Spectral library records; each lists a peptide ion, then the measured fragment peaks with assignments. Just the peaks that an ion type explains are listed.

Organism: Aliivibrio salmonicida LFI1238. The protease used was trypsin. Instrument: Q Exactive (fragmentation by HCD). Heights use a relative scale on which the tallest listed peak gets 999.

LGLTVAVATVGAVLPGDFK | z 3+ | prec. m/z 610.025
{129.102, 109} (y1-H2O)
{130.086, 43} (y1-NH3)
{143.118, 80} (a2)
{147.113, 86} (y1)
{155.082, 60} (PG internal)
{171.113, 123} (b2)
{173.129, 101} (TV-CO internal)
{183.113, 60} (TV-H2O internal)
{185.165, 49} (VL-CO internal)
{197.129, 35} (LT-H2O internal)
{201.123, 71} (TV internal)
{213.160, 35} (VL internal)
{215.139, 39} (LT internal)
{228.134, 181} (VGA internal)
{254.150, 131} (GLT-H2O internal)
{270.108, 283} (PGD internal)
{272.160, 85} (GLT internal)
{282.145, 69} (y5++)
{284.197, 48} (b3)
{294.181, 271} (y2)
{341.218, 62} (VAVA internal)
{367.234, 67} (b4-H2O)
{371.229, 36} (GLTV internal)
{383.192, 40} (LPGD internal)
{385.244, 47} (b4)
{409.208, 37} (y3)
{417.177, 124} (PGDF internal)
{466.230, 61} (y4)
{466.302, 56} (b5-H2O)
{484.312, 36} (b5)
{537.340, 102} (b6-H2O)
{545.272, 91} (y5-H2O)
{555.351, 74} (b6)
{563.283, 999} (y5)
{636.408, 67} (b7-H2O)
{654.419, 47} (b7)
{658.356, 41} (y6-H2O)
{676.366, 252} (y6)
{775.434, 97} (y7)
{808.493, 97} (b9-H2O)
{846.473, 63} (y8)
{903.493, 274} (y9)
{1002.569, 38} (y10)
Est. probability: 99%